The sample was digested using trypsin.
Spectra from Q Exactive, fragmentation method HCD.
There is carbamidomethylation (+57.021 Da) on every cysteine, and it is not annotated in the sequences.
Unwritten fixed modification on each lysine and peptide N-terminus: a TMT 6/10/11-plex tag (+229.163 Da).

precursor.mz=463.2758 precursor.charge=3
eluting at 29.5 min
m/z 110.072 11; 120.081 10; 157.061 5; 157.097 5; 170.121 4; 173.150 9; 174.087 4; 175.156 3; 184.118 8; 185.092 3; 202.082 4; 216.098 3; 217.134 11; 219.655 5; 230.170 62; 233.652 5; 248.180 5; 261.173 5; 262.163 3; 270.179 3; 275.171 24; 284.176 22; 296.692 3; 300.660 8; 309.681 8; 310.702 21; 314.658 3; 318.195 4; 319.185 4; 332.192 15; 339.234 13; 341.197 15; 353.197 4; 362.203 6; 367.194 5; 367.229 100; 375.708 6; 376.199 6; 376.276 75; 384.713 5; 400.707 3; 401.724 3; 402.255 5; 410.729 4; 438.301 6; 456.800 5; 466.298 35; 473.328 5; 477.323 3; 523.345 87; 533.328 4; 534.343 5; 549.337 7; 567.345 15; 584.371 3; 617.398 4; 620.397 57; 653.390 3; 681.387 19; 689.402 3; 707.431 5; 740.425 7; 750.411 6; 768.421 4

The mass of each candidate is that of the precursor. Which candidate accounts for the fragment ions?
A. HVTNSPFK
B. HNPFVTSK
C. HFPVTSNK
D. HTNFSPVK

Choose A, HVTNSPFK. The counts of b and y ions that match are 15 for A, 3 for B, 3 for C and 3 for D.

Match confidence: high
What each peak is:
367.229 → b1
523.345 → y2
376.276 → y1
230.170 → cleaved tag
620.397 → y3
466.298 → b2
275.171 → b3-H2O^2+
284.176 → b3^2+
310.702 → y3^2+
681.387 → b4
332.192 → b4-H2O^2+
341.197 → b4^2+
567.345 → b3
339.234 → a1
110.072 → imm. H
120.081 → imm. F
184.118 → b1^2+
549.337 → b3-H2O
740.425 → a5
750.411 → b5-H2O
375.708 → b5-H2O^2+
438.301 → a2
376.199 → b5-NH3^2+
707.431 → y4
157.097 → internal SP-CO
233.652 → b2^2+
384.713 → b5^2+
768.421 → b5
202.082 → internal NS
174.087 → internal NS-CO
653.390 → a4
216.098 → internal TN
185.092 → internal SP